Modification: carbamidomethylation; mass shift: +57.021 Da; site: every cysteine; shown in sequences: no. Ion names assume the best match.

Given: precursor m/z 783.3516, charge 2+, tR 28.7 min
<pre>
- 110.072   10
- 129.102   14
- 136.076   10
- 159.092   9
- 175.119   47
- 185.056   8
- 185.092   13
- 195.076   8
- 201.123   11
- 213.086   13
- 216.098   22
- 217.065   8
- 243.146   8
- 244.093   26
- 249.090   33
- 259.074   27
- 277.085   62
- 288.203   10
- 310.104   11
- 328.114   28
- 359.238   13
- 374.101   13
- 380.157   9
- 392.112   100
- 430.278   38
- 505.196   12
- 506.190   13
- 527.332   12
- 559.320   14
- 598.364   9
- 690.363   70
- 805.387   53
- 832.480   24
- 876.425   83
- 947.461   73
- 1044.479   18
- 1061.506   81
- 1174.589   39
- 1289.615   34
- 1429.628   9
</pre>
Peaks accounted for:
ion	m/z
y(1)	175.119
y(2)	288.203
y(3)	359.238
y(4)	430.278
y(5)	559.320
y(6)	690.363
y(7)	805.387
y(8)	876.425
y(9)	947.461
y(10)	1061.506
y(11)	1174.589
y(12)	1289.615
b(2)	277.085
b(3)	392.112
b(4)	505.196
y(10)-NH3	1044.479
b(2)-CH4SO	213.086
b(2)-H2O	259.074
b(3)-CH4SO	328.114
b(3)-H2O	374.101
a(2)	249.090
Proposed peptides:
1. M(ox)EDLNAADMEAAIR (99%)
Elemental formula: C62H104N18O25S2 | Precursor mass error: +1.6 ppm | Explained intensity: 79% | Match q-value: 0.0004 | Source protein: Large ribosomal subunit protein uL11 (rplK, A0A291INH0) | Location: 114-127 | Residues the ladder does not order: M1-E2

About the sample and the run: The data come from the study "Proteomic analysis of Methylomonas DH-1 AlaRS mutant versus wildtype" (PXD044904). Species sampled: Methylomonas sp. Sample conditions: strain: DH-1; material: cells; medium: nitrate mineral salts medium with 20% methane. The protein sample was treated with trypsin for digestion. Fragmentation was carried out by HCD, with Q Exactive Plus as the instrument.